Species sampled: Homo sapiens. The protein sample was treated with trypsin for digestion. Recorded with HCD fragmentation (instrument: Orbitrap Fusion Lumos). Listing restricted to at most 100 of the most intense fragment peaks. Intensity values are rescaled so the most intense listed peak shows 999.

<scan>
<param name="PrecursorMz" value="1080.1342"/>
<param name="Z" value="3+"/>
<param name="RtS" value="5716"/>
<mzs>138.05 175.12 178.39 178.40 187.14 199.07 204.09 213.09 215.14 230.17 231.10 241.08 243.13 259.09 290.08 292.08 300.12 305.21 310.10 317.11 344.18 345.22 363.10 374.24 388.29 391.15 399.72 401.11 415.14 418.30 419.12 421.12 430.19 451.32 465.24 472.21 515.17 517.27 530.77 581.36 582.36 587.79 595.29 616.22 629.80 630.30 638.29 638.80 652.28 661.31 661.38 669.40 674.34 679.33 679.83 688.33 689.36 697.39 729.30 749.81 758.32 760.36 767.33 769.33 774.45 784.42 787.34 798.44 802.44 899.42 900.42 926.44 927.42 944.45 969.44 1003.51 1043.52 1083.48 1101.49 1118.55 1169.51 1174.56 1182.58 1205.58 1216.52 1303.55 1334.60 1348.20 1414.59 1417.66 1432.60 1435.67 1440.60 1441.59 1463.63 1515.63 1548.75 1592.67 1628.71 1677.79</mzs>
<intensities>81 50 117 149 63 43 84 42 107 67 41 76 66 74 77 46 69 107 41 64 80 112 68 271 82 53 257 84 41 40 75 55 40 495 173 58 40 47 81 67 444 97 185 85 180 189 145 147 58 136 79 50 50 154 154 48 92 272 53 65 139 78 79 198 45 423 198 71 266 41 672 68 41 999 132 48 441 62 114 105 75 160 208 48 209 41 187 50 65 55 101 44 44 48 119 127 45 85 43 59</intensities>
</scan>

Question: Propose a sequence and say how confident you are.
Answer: [TMTpro]-S[Phospho]PSMISNDSETLEEC[Carbamidomethyl]MVC[Carbamidomethyl]SDMK[TMTpro]
Confidence in the match: 99%

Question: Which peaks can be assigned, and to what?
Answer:
* 187.14 = int(TL-CO)
* 213.09 = int(ET-H2O)
* 215.14 = int(TL)
* 231.10 = int(ET)
* 241.08 = int(EE-H2O)
* 243.13 = int(LE)
* 259.09 = int(EE)
* 290.08 = int(EC[Carbamidomethyl])
* 292.08 = int(C[Carbamidomethyl]M)
* 305.21 = intact tag
* 317.11 = int(SND)
* 344.18 = int(ETL)
* 363.10 = int(C[Carbamidomethyl]SD)
* 391.15 = int(C[Carbamidomethyl]MV)
* 401.11 = int(EEC[Carbamidomethyl]-H2O)
* 419.12 = int(EEC[Carbamidomethyl])
* 421.12 = int(EC[Carbamidomethyl]M)
* 430.19 = int(ISND)
* 451.32 = y1
* 472.21 = b1
* 582.36 = y2
* 638.29 = b3-H2O
* 689.36 = b4-H3PO4
* 697.39 = y3
* 769.33 = b4-H2O
* 784.42 = y4
* 787.34 = b4
* 802.44 = b5-H3PO4
* 900.42 = b5
* 926.44 = y5-H2O
* 927.42 = y5-NH3
* 944.45 = y5
* 969.44 = b6-H2O
* 1003.51 = b7-H3PO4
* 1043.52 = y6
* 1083.48 = b7-H2O
* 1101.49 = b7
* 1118.55 = b8-H3PO4
* 1174.56 = y7
* 1205.58 = b9-H3PO4
* 1216.52 = b8
* 1303.55 = b9
* 1334.60 = y8
* 1414.59 = b10-H2O
* 1432.60 = b10
* 1435.67 = b11-H3PO4
* 1463.63 = y9
* 1515.63 = b11-H2O
* 1548.75 = b12-H3PO4
* 1592.67 = y10
* 1628.71 = b12-H2O
* 1677.79 = b13-H3PO4

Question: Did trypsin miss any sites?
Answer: Missed sites: 0.

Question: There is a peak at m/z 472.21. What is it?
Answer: m/z 472.21: b1, the first residue (S), charge 1+.

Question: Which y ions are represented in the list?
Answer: y1, y2, y3, y4, y5, y6, y7, y8, y9 and y10.

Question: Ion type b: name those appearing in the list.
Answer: b1, b4, b5, b7, b8, b9 and b10.